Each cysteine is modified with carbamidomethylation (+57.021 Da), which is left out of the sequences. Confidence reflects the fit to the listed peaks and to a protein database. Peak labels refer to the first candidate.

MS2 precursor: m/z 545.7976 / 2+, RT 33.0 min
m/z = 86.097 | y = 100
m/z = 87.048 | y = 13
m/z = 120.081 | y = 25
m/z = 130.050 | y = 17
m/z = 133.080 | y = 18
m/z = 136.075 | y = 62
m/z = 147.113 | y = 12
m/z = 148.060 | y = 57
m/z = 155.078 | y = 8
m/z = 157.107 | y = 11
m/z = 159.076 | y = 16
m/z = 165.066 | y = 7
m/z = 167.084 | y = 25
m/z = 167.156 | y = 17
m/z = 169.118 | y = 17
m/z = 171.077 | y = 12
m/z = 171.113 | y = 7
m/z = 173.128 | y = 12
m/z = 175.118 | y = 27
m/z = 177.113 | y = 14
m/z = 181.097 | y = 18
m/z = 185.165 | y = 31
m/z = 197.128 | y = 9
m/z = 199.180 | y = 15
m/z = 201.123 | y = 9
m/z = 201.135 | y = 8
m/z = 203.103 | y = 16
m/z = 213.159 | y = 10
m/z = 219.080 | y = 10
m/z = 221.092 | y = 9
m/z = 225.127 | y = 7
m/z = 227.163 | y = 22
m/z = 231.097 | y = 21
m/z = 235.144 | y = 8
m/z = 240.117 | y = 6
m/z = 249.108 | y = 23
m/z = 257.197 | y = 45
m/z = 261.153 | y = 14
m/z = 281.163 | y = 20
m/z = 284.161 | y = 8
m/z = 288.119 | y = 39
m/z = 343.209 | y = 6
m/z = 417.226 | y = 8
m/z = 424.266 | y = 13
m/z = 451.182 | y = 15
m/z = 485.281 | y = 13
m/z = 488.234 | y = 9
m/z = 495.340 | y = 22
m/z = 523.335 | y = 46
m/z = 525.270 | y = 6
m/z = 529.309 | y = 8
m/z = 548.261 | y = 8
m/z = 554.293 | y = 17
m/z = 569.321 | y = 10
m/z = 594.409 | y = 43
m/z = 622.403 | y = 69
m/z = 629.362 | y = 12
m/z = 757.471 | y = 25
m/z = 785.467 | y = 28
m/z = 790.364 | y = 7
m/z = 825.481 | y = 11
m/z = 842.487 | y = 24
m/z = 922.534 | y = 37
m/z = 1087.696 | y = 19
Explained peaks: 148.06 = y1 +E; 249.11 = y2 +T; 424.27 = b4; 523.34 = b5 +V; 622.40 = b6 +V; 785.47 = b7 +Y; 842.49 = b8 +G; 130.05 = y1-H2O; 231.10 = y2-H2O; 288.12 = y3-H2O; 451.18 = y4-H2O; 495.34 = a5; 594.41 = a6; 757.47 = a7; 159.08 = int. GT; 185.17 = int. LV-CO; 213.16 = int. LV; 221.09 = int. YG; 629.36 = int. PLVVYG; 86.10 = imm(L/I); 136.08 = imm(Y)
Plausible peptides:
* RGPLVVYGTE (99%)
Calculated monoisotopic mass: 1089.5819 Da | Mass error: -1.1 ppm | Explained intensity: 53% | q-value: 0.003 | Measured neutral mass: 1089.581 Da | Order not fixed by the main ion series: R1-L4

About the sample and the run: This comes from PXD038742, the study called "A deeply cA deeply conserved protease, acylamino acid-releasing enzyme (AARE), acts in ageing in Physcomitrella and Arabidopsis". Recorded for this sample: organism: Physcomitrella patens. Peptides were generated by digestion with trypsin. The peptides were measured on Q Exactive.